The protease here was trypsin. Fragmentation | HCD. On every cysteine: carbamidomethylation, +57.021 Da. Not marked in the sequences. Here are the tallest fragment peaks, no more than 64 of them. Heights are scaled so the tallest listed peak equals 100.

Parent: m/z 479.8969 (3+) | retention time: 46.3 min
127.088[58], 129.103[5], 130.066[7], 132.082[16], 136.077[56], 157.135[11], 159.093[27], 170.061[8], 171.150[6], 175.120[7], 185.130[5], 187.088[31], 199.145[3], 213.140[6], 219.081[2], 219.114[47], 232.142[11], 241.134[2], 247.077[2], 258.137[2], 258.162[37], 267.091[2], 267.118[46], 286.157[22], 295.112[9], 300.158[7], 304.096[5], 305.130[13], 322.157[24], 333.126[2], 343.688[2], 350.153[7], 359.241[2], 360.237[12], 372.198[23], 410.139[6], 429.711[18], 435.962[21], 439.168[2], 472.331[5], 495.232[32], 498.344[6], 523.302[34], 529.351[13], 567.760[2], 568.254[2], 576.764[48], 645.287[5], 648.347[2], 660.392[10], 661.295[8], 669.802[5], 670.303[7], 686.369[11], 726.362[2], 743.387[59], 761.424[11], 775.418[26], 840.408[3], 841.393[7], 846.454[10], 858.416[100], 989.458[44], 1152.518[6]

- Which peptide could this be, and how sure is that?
  #1 VWYMDGYYKGR (0.99)

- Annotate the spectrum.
  imm. Y = 136.08; imm. W = 159.09; y_1 = 175.12; int(MD-CO) = 219.08; y_2 = 232.14; int(MD) = 247.08; a_2 = 258.16; int(YM-CO) = 267.12; b_2 = 286.16; int(YM) = 295.11; int(MDG) = 304.10; int(WY-CO) = 322.16; y_5++ = 343.69; int(WY) = 350.15; y_3 = 360.24; y_6++ = 372.20; int(YMD) = 410.14; y_7++ = 429.71; y_8++ = 495.23; y_4 = 523.30; y_9-H2O++ = 567.76; y_9-NH3++ = 568.25; y_9++ = 576.76; y_10-NH3++ = 661.30; y_10++ = 669.80; y_10++ 13C = 670.30; y_5 = 686.37; y_6-NH3 = 726.36; y_6 = 743.39; y_7-H2O = 840.41; y_7-NH3 = 841.39; y_7 = 858.42; y_8 = 989.46; y_9 = 1152.52

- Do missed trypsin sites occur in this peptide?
  1 found, after K9.

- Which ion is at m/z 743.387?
  The ion at m/z 743.387 is y_6, corresponding to the last 6 residues (GYYKGR), charge 1+.

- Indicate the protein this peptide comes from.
  Noelin-2 (OLFM2, O95897), residues 230 to 240.